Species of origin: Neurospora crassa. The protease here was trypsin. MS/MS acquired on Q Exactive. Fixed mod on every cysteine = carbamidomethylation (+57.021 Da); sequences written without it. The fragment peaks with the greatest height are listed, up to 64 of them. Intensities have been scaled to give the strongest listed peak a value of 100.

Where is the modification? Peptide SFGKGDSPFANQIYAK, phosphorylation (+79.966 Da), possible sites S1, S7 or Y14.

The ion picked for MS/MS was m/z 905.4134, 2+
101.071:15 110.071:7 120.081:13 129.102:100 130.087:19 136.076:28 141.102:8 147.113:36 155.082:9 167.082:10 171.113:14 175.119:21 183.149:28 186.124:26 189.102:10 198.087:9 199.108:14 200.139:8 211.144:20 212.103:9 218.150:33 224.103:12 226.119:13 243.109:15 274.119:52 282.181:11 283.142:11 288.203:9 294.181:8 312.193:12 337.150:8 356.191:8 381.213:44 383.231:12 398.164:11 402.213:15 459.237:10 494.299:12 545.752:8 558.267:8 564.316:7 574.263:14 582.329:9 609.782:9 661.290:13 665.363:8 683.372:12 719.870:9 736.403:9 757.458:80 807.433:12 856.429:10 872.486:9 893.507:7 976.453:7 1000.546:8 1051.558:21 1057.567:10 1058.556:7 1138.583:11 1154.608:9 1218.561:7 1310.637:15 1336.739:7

Evidence: y13++ at 719.870, y10+ at 1138.583 and y12+ at 1310.637. Fits S1. Does not fit S7. When tested against y3+ at 381.213, y9+ at 1051.558 and y12+ at 1310.637, the placement at S1 holds and the placement at Y14 does not. The modification resides on S1; written in full, S[Phospho]FGKGDSPFANQIYAK.

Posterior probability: 99%
Fragment ions: Q immonium at 101.071, F immonium at 120.081, y1-H2O+ at 129.102, y1-NH3+ at 130.087, Y immonium at 136.076, y1+ at 147.113, y2-H2O+ at 200.139, y2+ at 218.150, b3-H3PO4+ at 274.119, NQI internal at 356.191, y3+ at 381.213, b4-H3PO4+ at 402.213, b5-H3PO4+ at 459.237, y4+ at 494.299, b11-H3PO4++ at 545.752, PFANQ internal at 558.267, b6-H3PO4+ at 574.263, b12-H3PO4++ at 609.782, b7-H3PO4+ at 661.290, y13++ at 719.870, y6+ at 736.403, y7+ at 807.433, parent-H3PO4++ at 856.429, b10-H3PO4+ at 976.453, y9+ at 1051.558, y10+ at 1138.583, b12-H3PO4+ at 1218.561, y12+ at 1310.637